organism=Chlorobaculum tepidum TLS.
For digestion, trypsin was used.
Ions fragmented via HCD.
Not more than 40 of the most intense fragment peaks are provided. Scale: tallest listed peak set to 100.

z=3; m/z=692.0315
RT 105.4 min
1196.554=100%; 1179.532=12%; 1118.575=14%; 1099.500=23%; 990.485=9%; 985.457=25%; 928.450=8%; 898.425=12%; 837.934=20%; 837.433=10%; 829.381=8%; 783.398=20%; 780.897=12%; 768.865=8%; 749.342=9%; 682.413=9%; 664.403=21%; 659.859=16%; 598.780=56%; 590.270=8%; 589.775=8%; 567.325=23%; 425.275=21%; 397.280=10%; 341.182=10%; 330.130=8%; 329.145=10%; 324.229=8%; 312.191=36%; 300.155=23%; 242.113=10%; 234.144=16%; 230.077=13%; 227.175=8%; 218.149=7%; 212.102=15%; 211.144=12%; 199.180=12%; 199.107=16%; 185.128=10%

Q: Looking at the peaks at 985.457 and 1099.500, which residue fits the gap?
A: Gap 114.043: asparagine (N), residue mass 114.043.

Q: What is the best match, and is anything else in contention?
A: TPLIISGPVPNSDTDTKYR [99%]

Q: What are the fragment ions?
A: 199.107 [b2+], 199.180 [int(LI-CO)], 211.144 [int(PL)], 212.102 [int(PN)], 227.175 [int(LI)], 242.113 [int(SGP)], 312.191 [b3+], 324.229 [int(PLI)], 341.182 [int(SGPV)], 397.280 [a4+], 425.275 [b4+], 567.325 [y4+], 589.775 [y10-H2O++], 590.270 [y10-NH3++], 598.780 [y10++], 664.403 [b7-H2O+], 682.413 [b7+], 768.865 [y14++], 783.398 [y6+], 898.425 [y7+], 985.457 [y8+], 1099.500 [y9+], 1179.532 [y10-NH3+], 1196.554 [y10+]

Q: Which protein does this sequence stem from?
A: Protein translocase subunit SecA (secA, Q8KD18), residues 277 to 295.

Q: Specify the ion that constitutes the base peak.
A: The peak at m/z 1196.554 comes from y10+, that is, the last 10 residues (PNSDTDTKYR), charge 1+.